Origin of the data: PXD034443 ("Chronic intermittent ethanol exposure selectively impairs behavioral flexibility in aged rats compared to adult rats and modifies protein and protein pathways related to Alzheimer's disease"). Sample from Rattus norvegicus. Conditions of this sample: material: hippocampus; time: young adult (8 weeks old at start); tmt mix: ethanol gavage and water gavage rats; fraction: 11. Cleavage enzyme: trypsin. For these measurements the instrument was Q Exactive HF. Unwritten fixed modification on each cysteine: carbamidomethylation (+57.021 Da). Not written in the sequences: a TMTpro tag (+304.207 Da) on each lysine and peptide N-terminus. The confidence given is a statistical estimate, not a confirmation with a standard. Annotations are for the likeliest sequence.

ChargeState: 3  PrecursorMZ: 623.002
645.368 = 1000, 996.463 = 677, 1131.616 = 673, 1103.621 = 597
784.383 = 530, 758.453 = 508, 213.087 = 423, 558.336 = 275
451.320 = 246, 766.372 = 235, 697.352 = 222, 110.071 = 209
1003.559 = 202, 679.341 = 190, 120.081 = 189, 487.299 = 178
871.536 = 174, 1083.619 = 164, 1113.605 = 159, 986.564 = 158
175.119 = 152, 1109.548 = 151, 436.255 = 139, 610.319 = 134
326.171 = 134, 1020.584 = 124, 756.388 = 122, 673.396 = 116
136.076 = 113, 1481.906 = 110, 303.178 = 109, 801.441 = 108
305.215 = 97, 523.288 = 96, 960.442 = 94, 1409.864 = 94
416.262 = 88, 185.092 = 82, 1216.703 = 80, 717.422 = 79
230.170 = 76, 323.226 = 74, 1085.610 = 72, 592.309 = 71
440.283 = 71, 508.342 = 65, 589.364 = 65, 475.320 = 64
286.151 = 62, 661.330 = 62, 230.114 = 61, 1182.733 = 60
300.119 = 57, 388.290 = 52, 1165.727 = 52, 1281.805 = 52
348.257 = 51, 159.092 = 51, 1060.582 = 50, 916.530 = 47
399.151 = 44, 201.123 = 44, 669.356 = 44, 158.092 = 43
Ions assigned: 175.12 (y1 +R), 303.18 (y3 +GA), 416.26 (y4 +L), 487.30 (y5 +A), 558.34 (y6 +A), 645.37 (y7 +S), 758.45 (y8 +L), 871.54 (y9 +L), 986.56 (y10 +D), 1083.62 (y11 +P), 436.26 (b1 +M), 523.29 (b2 +S), 610.32 (b3 +S), 697.35 (b4 +S), 784.38 (b5 +S), 996.46 (b7 +PD), 1109.55 (b8 +L), 158.09 (y1-NH3), 286.15 (y3-NH3), 592.31 (b3-H2O), 679.34 (b4-H2O), 766.37 (b5-H2O), 669.36 (a4), 756.39 (a5), 185.09 (SP internal), 201.12 (LS internal), 213.09 (PD internal), 230.11 (SAA internal), 300.12 (SPD internal), 326.17 (PDL internal), 305.22 (cleaved tag)
Call: MSSSSPDLLSAALGAR - confident, 99%
Elemental formula: C72[13C]7H136N20[15N]2O27S | Calculated mass: 1865.9842 Da | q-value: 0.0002 | Protein match: Mitogen-activated protein kinase kinase kinase 12 (Map3k12, Q63796) | Residues: 639-654 | Protein's organism: Rattus norvegicus | Order taken from the database: G14-A15